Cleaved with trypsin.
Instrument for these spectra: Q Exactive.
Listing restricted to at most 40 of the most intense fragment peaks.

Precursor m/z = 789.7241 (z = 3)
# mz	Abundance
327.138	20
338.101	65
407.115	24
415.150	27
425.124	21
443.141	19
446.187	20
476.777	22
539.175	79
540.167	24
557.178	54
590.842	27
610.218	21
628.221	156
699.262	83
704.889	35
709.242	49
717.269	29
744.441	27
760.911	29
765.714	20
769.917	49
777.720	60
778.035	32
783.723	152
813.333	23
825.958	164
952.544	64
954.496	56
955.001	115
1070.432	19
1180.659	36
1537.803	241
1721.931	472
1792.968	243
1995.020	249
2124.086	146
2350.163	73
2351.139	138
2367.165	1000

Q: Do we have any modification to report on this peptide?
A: The answer is no.

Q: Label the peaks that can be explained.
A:
y6	744.44
y8 +AH	952.54
y8^2+	476.78
y10 +LD	1180.66
y10^2+	590.84
y12^2+ +EV	704.89
y13 +E	1537.80
y14^2+ +I	825.96
y15 +A	1721.93
y16 +A	1792.97
y17^2+ +D	954.50
y18 +S	1995.02
y19 +E	2124.09
b7	717.27
b4-NH3	443.14
b5-H2O	557.18
b6-H2O	628.22
b7-H2O	699.26
b8-NH3	813.33
b10-H2O	1070.43
p-H2O^3+	783.72
p	2367.17
y17^2+ 13C	955.00

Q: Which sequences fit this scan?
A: ENESDAAIEEVLDAHLEELIK
Match confidence: very high, 99%
Lower-ranked matches: none in contention

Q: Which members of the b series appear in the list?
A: b7.